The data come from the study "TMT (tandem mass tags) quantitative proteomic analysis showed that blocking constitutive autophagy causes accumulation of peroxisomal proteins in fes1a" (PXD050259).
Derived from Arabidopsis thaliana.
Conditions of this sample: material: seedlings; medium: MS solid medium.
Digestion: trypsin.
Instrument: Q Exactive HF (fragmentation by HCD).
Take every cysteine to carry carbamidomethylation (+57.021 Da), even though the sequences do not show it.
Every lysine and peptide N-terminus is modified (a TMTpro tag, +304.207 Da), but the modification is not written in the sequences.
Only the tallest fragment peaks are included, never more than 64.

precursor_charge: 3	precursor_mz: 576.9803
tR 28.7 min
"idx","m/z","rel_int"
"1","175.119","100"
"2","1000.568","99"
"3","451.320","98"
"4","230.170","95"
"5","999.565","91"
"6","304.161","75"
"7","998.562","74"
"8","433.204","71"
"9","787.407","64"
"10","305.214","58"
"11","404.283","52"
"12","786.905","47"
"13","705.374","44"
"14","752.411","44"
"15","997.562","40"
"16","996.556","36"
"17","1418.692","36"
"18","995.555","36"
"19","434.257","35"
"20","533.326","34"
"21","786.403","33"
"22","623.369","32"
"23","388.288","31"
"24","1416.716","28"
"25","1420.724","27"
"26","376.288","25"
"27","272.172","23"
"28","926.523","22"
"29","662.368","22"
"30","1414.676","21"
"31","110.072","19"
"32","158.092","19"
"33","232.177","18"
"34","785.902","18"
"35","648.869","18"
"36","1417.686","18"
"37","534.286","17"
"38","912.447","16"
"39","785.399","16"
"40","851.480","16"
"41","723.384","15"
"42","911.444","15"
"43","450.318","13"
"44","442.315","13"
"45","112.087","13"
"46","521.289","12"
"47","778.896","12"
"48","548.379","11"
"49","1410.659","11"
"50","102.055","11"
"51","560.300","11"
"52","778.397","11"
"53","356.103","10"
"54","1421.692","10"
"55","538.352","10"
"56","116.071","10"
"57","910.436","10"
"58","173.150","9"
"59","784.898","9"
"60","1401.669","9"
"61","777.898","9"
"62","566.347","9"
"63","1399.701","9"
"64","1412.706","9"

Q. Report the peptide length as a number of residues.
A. 9 amino acid residues.

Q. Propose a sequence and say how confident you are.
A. EIDKSDEER
Probability correct: 99%

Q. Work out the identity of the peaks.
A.
* 102.06 = immonium E
* 112.09 = immonium R-NH3
* 158.09 = y1-NH3
* 175.12 = y1
* 304.16 = y2
* 305.21 = whole tag
* 433.20 = y3
* 434.26 = b1
* 534.29 = y6^2
* 648.87 = b6^2
* 662.37 = b3